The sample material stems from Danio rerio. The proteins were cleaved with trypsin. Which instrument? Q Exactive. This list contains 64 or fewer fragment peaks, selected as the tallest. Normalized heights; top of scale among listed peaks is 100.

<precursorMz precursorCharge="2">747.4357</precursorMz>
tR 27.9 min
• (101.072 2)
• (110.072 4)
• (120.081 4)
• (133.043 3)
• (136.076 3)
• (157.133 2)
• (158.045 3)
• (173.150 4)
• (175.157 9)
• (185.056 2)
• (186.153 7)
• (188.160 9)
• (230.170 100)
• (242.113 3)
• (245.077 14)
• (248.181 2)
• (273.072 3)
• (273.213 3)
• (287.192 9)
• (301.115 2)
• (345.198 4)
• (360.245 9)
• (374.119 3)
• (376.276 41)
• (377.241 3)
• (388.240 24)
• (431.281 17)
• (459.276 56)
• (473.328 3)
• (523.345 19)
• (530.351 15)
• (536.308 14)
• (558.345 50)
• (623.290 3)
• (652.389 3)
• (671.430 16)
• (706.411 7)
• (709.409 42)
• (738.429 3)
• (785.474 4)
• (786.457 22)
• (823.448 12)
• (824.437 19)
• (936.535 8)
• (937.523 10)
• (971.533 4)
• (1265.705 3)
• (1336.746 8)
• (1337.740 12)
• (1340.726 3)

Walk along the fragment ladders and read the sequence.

Taking the precursor at m/z 747.4357 with its charge of 2+, we get a neutral mass of 1492.857 Da.

Start at 19.018 (water plus a proton) and follow the y series from the C-terminus:
y1 376.276: +357.258 = K(+229.16)
y2 523.345: +147.069 = F
y3 652.389: +129.044 = E
y4 709.409: +57.020 = G
y5 823.448: +114.039 = N
y6 936.535: +113.087 = L/I
The last y ion falls 557.33 short of MH+, which corresponds to residues left unassigned

b ladder from the N-terminus, baseline proton = 1.007:
b1 287.192: +286.185 = G with the terminal +229.16
b2 388.240: +101.048 = T
b3 459.276: +71.036 = A
b4 558.345: +99.069 = V
b5 671.430: +113.085 = L/I
b6 785.474: +114.044 = N
b8 971.533: +186.059 = a gap (could be A + D, or E + G, in either order)
From the last b ion up to MH+ less water: 504.32 = a gap (could be F + K(+229.16), in either order)

The peptide matched here is (tmt)-GTAVINGEFK(tmt); its mass is calculated as 1492.866 Da. Telling L from I takes more than these masses.

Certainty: 99%
Ion assignments: 376.276 -> y1, 523.345 -> y2, 652.389 -> y3, 709.409 -> y4, 823.448 -> y5, 936.535 -> y6, 287.192 -> b1, 388.240 -> b2, 459.276 -> b3, 558.345 -> b4, 671.430 -> b5, 785.474 -> b6, 971.533 -> b8, 360.245 -> a2, 431.281 -> a3, 530.351 -> a4, 738.429 -> p-H2O(2+), 301.115 -> internal NGE, 120.081 -> imm(F), 230.170 -> intact tag